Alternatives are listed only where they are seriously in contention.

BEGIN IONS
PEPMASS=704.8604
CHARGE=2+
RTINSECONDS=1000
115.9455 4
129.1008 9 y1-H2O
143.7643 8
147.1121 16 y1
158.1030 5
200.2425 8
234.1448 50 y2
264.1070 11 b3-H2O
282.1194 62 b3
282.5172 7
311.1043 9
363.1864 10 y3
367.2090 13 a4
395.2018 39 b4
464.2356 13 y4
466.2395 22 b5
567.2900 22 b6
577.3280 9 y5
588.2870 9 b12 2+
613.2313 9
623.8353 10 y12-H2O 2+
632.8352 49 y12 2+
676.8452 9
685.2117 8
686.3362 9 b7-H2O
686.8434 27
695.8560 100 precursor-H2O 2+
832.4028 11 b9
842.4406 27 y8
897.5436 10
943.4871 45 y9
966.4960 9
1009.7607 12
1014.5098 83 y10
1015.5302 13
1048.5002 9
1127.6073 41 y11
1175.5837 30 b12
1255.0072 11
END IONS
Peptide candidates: {"GSHLATHGALTESK": "99%"}
Mods: none
Formula: C59H97N19O21
Precursor mass error: -3.1 ppm
Matched intensity: 81%
Cleavages seen: 10 of 13
Residues whose order the peaks leave open: G1-S2, H7-A9

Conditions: Sample details: run type: standard. Fragmented using HCD. These are synthetic peptides, not a digest.